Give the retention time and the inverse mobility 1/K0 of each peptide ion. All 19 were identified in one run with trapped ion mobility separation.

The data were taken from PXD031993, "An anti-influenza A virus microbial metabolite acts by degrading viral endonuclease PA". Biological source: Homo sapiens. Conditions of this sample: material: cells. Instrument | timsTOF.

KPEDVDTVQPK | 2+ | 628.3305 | 8.5 min | 0.945
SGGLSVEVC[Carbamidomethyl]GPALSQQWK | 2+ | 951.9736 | 56.9 min | 1.144
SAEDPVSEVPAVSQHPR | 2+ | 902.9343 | 28.7 min | 1.107
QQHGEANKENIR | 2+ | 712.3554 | 6.2 min | 0.972
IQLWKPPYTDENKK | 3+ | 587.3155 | 36.1 min | 0.817
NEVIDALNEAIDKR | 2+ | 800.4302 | 58.4 min | 1.087
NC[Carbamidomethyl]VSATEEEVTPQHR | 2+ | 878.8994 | 16.1 min | 1.126
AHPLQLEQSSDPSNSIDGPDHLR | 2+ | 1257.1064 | 32.6 min | 1.319
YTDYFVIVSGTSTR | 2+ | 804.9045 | 60.0 min | 1.075
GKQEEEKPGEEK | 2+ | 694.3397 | 1.7 min | 0.935
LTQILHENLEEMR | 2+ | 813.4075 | 41.0 min | 1.082
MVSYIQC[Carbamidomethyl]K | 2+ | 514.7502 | 22.1 min | 0.847
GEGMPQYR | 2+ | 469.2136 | 14.3 min | 0.781
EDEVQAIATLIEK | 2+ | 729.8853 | 75.4 min | 0.998
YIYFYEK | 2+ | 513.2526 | 41.2 min | 0.865
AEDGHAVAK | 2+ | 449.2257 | 2.7 min | 0.809
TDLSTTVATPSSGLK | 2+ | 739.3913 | 33.4 min | 1.019
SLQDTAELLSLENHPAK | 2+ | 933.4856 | 51.1 min | 1.189
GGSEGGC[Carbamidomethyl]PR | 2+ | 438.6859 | 3.0 min | 0.790